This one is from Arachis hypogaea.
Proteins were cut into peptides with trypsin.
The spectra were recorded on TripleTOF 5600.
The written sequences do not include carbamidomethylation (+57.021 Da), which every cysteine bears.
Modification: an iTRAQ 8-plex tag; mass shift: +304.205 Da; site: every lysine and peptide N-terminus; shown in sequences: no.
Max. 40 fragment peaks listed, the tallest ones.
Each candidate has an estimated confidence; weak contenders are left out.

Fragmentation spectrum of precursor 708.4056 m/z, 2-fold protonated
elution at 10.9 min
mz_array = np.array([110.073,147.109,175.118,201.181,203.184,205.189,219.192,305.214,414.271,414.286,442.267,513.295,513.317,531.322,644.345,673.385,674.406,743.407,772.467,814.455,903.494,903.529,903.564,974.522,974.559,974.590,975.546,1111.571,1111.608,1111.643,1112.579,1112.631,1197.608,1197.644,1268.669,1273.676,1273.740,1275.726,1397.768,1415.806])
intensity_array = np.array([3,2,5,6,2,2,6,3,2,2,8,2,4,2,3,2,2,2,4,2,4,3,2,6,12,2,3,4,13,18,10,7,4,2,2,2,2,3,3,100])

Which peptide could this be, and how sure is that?
HAMVAAGSLVR (99%)

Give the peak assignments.
ion	m/z
Imm-H	110.073
y1+	175.118
tag ion	305.214
a1+	414.271
b1+	442.267
b2+	513.317
y5+	531.322
b3+	644.345
y7+	673.385
b4+	743.407
y8+	772.467
b5+	814.455
y9+	903.494
y10+	974.559
parent+	1415.806

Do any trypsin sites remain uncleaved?
There are none.